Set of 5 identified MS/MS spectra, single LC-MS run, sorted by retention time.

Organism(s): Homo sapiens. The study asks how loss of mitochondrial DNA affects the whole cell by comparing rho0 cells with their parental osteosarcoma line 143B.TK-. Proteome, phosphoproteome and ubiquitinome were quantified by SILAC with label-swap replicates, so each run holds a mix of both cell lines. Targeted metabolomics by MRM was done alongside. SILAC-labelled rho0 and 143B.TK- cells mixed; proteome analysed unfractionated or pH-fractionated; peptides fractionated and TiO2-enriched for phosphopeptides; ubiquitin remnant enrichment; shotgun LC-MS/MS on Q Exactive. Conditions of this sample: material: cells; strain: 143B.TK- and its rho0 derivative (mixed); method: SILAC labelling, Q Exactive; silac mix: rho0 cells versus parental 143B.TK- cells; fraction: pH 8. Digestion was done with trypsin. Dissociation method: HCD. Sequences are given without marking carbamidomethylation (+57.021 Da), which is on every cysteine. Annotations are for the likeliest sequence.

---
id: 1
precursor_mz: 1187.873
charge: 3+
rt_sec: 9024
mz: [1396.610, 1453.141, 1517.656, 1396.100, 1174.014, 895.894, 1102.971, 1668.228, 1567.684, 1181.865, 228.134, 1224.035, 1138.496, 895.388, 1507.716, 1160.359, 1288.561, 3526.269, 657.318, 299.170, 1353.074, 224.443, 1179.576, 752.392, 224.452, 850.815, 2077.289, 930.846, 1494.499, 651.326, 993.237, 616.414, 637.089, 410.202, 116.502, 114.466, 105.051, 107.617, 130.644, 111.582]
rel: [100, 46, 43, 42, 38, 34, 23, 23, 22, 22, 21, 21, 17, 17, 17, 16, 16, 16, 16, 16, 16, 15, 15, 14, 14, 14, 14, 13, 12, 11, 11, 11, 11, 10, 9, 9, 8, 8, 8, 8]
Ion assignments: y8 (895.388) | y17++ (895.894) | y21++ (1102.971) | y22++ (1138.496) | y23++ (1174.014) | y25++ (1288.561) | y26++ (1353.074) | y27++ (1396.610) | y28++ (1453.141) | y29++ (1517.656) | b2 (228.134) | b3 (299.170) | b6 (657.318) | b4-NH3 (410.202) | b7-H2O (752.392) | parent-H2O+++ (1181.865)
ID: LNAQTEISEQTAAGELDGGN[Deamidated]DVSDLHSSEETNTK, 85%
Chemical formula: C143H229N41O65 | Backbone bonds with an ion: 12 of 33

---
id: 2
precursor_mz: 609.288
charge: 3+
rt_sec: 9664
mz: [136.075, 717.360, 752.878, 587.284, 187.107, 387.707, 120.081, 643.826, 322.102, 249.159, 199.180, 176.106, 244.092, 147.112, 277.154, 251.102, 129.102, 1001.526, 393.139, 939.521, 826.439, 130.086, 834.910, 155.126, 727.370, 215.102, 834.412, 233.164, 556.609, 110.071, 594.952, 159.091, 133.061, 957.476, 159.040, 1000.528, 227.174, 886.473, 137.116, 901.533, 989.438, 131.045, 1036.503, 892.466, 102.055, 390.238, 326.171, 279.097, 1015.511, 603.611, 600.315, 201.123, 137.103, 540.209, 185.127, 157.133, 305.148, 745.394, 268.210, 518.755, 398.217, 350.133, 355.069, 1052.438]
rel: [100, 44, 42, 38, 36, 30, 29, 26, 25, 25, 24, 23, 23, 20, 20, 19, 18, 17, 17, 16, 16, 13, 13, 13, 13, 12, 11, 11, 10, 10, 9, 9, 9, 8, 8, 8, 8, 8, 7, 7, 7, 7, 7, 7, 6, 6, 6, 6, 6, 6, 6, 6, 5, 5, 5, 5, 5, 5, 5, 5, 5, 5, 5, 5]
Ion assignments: y1 (147.112) | y7++ (387.707) | y9 (1036.503) | y9++ (518.755) | y10++ (587.284) | y11++ (643.826) | y12++ (717.360) | y13++ (752.878) | y14++ (834.412) | y14+++ (556.609) | b1 (159.040) | b2 (322.102) | b3 (393.139) | b4 (540.209) | b8 (1052.438) | y1-H2O (129.102) | y1-NH3 (130.086) | a1 (131.045) | parent-NH3+++ (603.611) | internal DGA (244.092) | internal FIH (398.217) | E immonium (102.055) | H immonium (110.071) | F immonium (120.081) | Y immonium (136.075) | y14++ 13C (834.910)
ID: [Carbamyl]-DYAFIHFDERDGAVK, 99%
Chemical formula: C82H116N22O26 | Backbone bonds with an ion: 8 of 14

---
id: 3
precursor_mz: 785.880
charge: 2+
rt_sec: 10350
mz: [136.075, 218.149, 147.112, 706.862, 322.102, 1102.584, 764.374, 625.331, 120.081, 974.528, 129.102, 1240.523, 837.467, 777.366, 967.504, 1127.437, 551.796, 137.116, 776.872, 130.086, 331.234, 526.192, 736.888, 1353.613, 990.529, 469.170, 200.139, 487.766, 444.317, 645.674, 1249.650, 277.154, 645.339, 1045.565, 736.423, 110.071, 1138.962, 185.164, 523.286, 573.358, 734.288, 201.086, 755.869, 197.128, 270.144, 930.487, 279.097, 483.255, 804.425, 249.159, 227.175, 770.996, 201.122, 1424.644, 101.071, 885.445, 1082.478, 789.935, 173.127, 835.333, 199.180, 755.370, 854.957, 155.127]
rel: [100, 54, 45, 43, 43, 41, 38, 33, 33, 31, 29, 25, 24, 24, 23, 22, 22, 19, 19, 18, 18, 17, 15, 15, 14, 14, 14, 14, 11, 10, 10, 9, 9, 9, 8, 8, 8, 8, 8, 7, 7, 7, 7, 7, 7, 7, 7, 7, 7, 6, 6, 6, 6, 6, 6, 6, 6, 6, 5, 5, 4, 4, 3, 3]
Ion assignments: y1 (147.112) | y2 (218.149) | y3 (331.234) | y4 (444.317) | y5 (573.358) | y6 (736.423) | y7 (837.467) | y8 (974.528) | y8++ (487.766) | y9 (1045.565) | y9++ (523.286) | y10 (1102.584) | y10++ (551.796) | y11 (1249.650) | y11++ (625.331) | y12++ (706.862) | b2 (322.102) | b3 (469.170) | b4 (526.192) | b6 (734.288) | b7 (835.333) | b9 (1127.437) | b10 (1240.523) | b11 (1353.613) | b12 (1424.644) | y1-H2O (129.102) | y1-NH3 (130.086) | y2-H2O (200.139) | y2-NH3 (201.122) | parent-H2O++ (776.872) | parent-NH3++ (777.366) | internal LL-CO (199.180) | internal LL (227.175) | H immonium (110.071) | F immonium (120.081) | Y immonium (136.075)
ID: [Carbamyl]-DYFGAHTYELLAK, 99%
Chemical formula: C73H103N17O22 | Backbone bonds with an ion: 12 of 12

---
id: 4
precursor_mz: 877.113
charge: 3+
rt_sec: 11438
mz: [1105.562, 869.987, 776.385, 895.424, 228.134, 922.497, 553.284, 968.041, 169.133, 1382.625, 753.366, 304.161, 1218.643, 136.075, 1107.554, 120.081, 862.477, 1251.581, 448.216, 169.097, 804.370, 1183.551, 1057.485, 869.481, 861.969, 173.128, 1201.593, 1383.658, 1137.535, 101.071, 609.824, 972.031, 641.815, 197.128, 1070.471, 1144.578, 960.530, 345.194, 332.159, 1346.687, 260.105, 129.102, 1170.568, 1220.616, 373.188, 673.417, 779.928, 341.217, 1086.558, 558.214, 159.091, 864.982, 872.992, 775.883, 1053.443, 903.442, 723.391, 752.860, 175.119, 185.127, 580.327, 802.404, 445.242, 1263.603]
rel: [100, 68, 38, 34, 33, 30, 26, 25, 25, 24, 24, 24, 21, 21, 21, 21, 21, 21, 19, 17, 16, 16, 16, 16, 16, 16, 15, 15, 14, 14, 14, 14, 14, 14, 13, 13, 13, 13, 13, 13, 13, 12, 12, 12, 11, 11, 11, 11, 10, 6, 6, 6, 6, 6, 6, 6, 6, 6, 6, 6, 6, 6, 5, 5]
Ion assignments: y1 (175.119) | y2 (304.161) | y7 (895.424) | y7++ (448.216) | y9 (1105.562) | y9++ (553.284) | y10 (1218.643) | y10++ (609.824) | y12++ (723.391) | y13++ (779.928) | y15++ (864.982) | y16++ (922.497) | y17++ (972.031) | y19++ (1086.558) | b2 (228.134) | b10 (1070.471) | b11 (1183.551) | b10-NH3 (1053.443) | internal LVQ (341.217) | Q immonium (101.071)
ID: LNNDDNVDGLLVQLPLPEHIDER picked at isotope +1, 90%
Chemical formula: C113H182N32O40 | Backbone bonds with an ion: 12 of 22

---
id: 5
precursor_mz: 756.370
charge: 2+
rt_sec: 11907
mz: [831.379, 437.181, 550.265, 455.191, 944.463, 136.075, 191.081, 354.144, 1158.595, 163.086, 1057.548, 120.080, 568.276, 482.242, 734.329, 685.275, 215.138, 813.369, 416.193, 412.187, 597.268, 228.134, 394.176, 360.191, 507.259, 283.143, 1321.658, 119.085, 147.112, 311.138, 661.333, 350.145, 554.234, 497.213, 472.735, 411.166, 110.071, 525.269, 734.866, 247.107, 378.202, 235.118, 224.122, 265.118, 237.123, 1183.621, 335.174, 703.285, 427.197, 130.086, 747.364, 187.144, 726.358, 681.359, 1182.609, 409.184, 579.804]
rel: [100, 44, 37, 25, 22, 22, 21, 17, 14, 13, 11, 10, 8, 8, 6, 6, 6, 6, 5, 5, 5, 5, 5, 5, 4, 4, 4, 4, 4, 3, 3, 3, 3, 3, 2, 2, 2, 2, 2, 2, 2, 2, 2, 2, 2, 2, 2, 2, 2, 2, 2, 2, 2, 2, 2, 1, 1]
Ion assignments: y1 (147.112) | y3 (335.174) | y4 (482.242) | y5 (597.268) | y6 (734.329) | y7 (831.379) | y7++ (416.193) | y8 (944.463) | y8++ (472.735) | y9 (1057.548) | y10 (1158.595) | y10++ (579.804) | y11 (1321.658) | y11++ (661.333) | b1 (191.081) | b2 (354.144) | b3 (455.191) | b4 (568.276) | b5 (681.359) | y1-NH3 (130.086) | y7-H2O (813.369) | b3-H2O (437.181) | b4-H2O (550.265) | a1 (163.086) | a3 (427.197) | parent-H2O++ (747.364) | internal TL-CO (187.144) | internal TL (215.138) | internal PH (235.118) | internal YT-CO (237.123) | internal YT-H2O (247.107) | internal YT (265.118) | internal PHD (350.145) | internal YTL-H2O (360.191) | internal YTL (378.202) | internal PHDF (497.213) | internal PHDFG (554.234) | internal PHDFGM (685.275) | H immonium (110.071) | F immonium (120.080) | Y immonium (136.075)
ID: [Carbamyl]-FYTLIPHDFGMK, 99%
Chemical formula: C72H102N16O18S | Backbone bonds with an ion: 10 of 11